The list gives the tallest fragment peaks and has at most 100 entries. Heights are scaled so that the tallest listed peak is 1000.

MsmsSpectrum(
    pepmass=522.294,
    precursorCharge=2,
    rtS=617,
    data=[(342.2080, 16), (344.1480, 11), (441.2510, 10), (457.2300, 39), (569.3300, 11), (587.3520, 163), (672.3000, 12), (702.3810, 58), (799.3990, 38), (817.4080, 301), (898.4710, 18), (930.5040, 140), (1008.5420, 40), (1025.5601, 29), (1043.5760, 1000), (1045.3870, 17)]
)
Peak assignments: 587.3520 is y5 | 702.3810 is y6 +D | 817.4080 is y7 +D | 930.5040 is y8 +L | 342.2080 is b3 +LLD | 457.2300 is b4 +D | 799.3990 is y7-H2O | 1043.5760 is precursor | 344.1480 is LDD internal | 441.2510 is PSKQ internal
Putative peptide: LLDDPSKQK
Confidence: very high, 99%
Not ruled out: none close
Formula: C45H78N12O16 | Monoisotopic mass: 1042.5659 Da | Cleavages seen: 4 of 8 | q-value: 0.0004 | Neutral mass: 1042.573 Da

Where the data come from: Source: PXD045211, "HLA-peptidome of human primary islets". The biological material was derived from Homo sapiens. Recorded for this sample: material: pancreatic islets; clinical group: non-diabetic donor; treatment: none (untreated); extract: HLA class I-bound peptides (W6/32 immunoprecipitation). These are peptides measured without any protease digest. Instrument | timsTOF SCP.